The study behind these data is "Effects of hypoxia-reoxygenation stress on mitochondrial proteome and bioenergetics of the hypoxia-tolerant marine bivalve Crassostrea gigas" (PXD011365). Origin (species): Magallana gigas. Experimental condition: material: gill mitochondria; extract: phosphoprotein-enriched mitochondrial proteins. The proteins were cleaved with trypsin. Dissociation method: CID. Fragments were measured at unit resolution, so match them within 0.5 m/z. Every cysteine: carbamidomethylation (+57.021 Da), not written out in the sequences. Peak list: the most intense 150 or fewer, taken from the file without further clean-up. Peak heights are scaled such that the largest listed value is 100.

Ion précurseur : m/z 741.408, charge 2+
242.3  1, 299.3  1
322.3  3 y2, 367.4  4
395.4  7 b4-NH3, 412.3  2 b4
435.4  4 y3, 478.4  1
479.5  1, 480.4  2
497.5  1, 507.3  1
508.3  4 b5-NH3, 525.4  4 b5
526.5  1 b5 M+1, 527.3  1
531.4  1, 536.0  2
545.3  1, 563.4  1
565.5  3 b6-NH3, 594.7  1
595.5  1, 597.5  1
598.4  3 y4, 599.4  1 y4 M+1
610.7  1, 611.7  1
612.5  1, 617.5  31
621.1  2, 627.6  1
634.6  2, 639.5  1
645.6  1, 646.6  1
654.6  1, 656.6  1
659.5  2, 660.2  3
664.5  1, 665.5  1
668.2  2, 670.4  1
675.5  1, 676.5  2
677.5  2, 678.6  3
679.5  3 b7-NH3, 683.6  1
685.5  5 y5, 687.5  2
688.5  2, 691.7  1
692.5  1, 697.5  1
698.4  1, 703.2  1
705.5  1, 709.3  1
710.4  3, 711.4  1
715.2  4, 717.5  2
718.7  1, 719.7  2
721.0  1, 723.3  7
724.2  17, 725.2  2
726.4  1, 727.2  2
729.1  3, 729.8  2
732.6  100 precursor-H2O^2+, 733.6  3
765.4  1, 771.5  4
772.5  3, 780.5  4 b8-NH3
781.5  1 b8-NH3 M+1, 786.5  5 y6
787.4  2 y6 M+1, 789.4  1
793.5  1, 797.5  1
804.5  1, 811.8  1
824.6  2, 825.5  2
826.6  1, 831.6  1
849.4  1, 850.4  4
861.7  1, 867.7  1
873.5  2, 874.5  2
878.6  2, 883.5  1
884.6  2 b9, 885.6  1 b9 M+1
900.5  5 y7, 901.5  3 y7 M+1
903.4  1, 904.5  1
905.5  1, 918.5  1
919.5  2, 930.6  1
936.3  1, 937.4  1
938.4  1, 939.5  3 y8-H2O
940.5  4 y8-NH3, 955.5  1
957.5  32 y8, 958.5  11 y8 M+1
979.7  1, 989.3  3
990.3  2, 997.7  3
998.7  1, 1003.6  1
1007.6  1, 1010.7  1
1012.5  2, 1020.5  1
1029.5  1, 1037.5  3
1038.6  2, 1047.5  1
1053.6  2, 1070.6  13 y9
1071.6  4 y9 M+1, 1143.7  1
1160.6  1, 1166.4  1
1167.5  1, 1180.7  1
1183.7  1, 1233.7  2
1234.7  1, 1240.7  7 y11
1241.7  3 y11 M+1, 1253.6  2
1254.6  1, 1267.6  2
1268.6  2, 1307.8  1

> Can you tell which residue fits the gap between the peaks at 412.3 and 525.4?
The gap amounts to 113.1; the matching residue is leucine or isoleucine (L/I) at residue mass 113.1.

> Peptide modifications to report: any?
Nope.

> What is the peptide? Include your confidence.
- QLGLLGNTSYIFR [0.99]

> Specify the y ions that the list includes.
y2, y3, y4, y5, y6, y7, y8, y9 and y11.

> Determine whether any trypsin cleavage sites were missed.
There are none.

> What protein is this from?
Alpha-galactosidase (A0A8W8LED3), residues 375 to 387 (not unique: other genes encoding it, 5).

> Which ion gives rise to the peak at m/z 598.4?
The m/z 598.4 peak is y4, meaning the last 4 residues (YIFR), charge 1+.